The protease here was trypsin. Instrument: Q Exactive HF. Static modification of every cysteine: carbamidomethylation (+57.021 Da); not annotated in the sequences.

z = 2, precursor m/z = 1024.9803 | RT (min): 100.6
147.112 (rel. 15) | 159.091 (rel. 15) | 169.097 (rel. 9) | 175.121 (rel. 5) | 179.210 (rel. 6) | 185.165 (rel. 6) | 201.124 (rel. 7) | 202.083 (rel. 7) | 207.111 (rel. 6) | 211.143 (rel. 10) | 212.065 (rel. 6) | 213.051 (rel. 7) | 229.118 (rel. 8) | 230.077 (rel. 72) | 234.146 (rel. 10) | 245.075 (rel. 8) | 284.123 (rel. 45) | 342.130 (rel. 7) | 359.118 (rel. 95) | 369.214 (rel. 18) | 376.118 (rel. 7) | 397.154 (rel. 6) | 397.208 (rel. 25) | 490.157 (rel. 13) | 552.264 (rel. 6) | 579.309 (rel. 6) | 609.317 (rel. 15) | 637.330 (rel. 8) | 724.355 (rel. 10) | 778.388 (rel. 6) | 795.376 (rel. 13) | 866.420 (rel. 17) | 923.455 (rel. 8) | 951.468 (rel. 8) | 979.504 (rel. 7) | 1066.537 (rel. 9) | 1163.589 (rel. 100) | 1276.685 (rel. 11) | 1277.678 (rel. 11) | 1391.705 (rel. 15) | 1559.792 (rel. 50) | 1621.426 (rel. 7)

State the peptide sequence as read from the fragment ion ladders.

The precursor at m/z 1024.9803, charge 2+, has a neutral mass of 2047.946 Da.

Beginning at water plus a proton (19.018), read the y ions from the C-terminus:
y1 147.112: +128.094 = K
y2 234.146: +87.034 = S
y? 609.317: +375.171 = a gap, not read here
y? 724.355: +115.038 = D
y? 795.376: +71.021 = A
y? 866.420: +71.044 = A
y? 979.504: +113.084 = L/I
y? 1066.537: +87.033 = S
y? 1163.589: +97.052 = P
y? 1276.685: +113.096 = L/I
y? 1391.705: +115.020 = D
y? 1559.792: +168.087 = a gap that fits A + P (order open)
Spacing between the final y ion and MH+: 489.16 = a gap, not read here

With a proton (1.007) as the starting point, the b ladder from the N-terminus reads:
b2 230.077: +229.070 = a gap that fits D + N (order open)
b3 359.118: +129.041 = E
b4 490.157: +131.039 = M

From these steps alone: {229.070}EM{168.087}DLPSLAAD{375.171}SK. L stands for leucine or isoleucine, which have the same mass.

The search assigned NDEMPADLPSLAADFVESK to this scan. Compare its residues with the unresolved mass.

229.070 = ND (calculated 229.070)
168.087 = PA (calculated 168.090)
375.171 = FVE (calculated 375.179)
Calculated mass 2047.941 Da; observed 2047.946 Da.

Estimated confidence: confident, 99%
Peak identities: y1 147.112, int(PA) 169.097, int(SL) 201.124, a2 202.083, int(LP) 211.143, b2-H2O 212.065, b2-NH3 213.051, int(DL) 229.118, b2 230.077, y2 234.146, int(DE) 245.075, int(PAD) 284.123, b3 359.118, int(PSLA) 369.214, int(DEM) 376.118, int(PADL) 397.208, b4 490.157, y5 609.317, y6 724.355, y7 795.376, y8 866.420, y9 979.504, y10 1066.537, y11 1163.589, y12 1276.685, y12 iso1 1277.678, y13 1391.705, y15 1559.792